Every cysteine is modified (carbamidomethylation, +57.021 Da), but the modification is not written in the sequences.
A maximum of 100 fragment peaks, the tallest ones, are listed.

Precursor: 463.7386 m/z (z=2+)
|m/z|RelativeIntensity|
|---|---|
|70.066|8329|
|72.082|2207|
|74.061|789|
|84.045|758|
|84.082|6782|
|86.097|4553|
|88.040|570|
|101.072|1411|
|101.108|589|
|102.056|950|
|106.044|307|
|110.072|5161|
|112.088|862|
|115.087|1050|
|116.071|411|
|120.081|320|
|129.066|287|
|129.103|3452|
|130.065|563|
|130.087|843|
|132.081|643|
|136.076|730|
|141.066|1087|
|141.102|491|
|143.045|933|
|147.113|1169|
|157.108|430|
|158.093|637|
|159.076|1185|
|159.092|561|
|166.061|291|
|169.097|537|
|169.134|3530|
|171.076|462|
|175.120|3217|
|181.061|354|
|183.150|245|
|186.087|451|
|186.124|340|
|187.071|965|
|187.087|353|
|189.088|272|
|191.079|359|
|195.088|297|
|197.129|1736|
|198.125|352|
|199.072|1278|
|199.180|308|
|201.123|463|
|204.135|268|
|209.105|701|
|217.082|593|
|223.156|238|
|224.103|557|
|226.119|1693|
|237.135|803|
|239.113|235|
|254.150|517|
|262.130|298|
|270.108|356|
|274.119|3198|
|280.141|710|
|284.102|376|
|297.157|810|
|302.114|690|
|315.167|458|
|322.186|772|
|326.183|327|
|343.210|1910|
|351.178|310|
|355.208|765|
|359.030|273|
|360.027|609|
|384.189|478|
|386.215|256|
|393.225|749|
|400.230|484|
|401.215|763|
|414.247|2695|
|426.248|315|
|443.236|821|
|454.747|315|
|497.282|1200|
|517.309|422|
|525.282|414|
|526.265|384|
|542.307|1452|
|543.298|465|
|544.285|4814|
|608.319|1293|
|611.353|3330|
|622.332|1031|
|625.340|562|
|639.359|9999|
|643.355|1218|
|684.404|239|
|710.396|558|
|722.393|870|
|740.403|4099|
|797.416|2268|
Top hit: ESAPQAPAR, probability 99%
Elemental formula: C38H63N13O14; Theoretical neutral mass: 925.4617 Da; Mass error: +1.0 ppm; Matched intensity: 32%; Backbone bonds with an ion: 6 of 8; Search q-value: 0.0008; Precursor neutral mass: 925.463 Da
Assigned peaks: 70.066 [imm. P] | 84.045 [imm. E-H2O] | 101.072 [imm. Q] | 102.056 [a1] | 112.088 [imm. R-NH3] | 157.108 [y1-H2O] | 158.093 [y1-NH3] | 175.120 [y1] | 189.088 [a2] | 199.072 [b2-H2O] | 217.082 [b2] | 270.108 [b3-H2O] | 297.157 [internal APQ] | 326.183 [y3-NH3] | 343.210 [y3] | 384.189 [internal SAPQ] | 414.247 [y4] | 525.282 [y5-NH3] | 542.307 [y5] | 622.332 [y6-NH3] | 639.359 [y6] | 710.396 [y7]

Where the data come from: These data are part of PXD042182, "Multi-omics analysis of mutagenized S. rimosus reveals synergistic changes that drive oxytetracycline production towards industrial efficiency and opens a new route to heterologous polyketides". The sample originates from Streptomyces rimosus subsp. rimosus. Experimental condition: material: cells. Digestion: trypsin. Acquisition instrument: Q Exactive HF. Note that fragments of known charge are reported as if singly charged.